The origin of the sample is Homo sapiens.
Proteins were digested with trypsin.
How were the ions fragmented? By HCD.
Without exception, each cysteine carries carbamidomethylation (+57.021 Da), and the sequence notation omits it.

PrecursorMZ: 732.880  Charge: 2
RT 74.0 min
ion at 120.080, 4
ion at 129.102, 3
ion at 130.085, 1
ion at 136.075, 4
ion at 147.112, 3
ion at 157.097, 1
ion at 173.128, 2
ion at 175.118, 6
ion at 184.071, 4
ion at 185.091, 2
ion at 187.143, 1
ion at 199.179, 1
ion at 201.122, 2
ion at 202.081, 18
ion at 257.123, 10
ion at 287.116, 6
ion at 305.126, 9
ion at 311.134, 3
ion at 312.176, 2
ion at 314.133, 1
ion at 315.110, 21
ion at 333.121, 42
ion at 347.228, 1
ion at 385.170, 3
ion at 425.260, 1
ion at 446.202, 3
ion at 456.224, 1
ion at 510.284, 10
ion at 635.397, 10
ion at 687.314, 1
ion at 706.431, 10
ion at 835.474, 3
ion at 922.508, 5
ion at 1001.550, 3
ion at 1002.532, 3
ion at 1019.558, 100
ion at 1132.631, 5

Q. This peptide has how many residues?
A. 13 residues long.

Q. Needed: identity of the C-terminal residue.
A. Arginine, i.e. R.

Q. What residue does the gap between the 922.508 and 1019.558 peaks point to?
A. Difference 97.050, in line with proline (P) (residue mass 97.053).

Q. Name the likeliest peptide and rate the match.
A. (carb)-GTMIPSEAPLLHR [99%]

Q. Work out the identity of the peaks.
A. 157.10 int PS-CO | 175.12 y1 | 184.07 b2-H2O | 185.09 int PS | 202.08 b2 | 305.13 a3 | 312.18 y2 | 314.13 int PSE | 315.11 b3-H2O | 333.12 b3 | 385.17 int PSEA | 425.26 y3 | 446.20 b4 | 510.28 y9^2 | 635.40 y5 | 706.43 y6 | 835.47 y7 | 922.51 y8 | 1001.55 y9-H2O | 1002.53 y9-NH3 | 1019.56 y9 | 1132.63 y10

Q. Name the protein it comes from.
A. Large ribosomal subunit protein uL24m (MRPL24, Q96A35), residues 106 to 118.

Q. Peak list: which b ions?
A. b2, b3 and b4.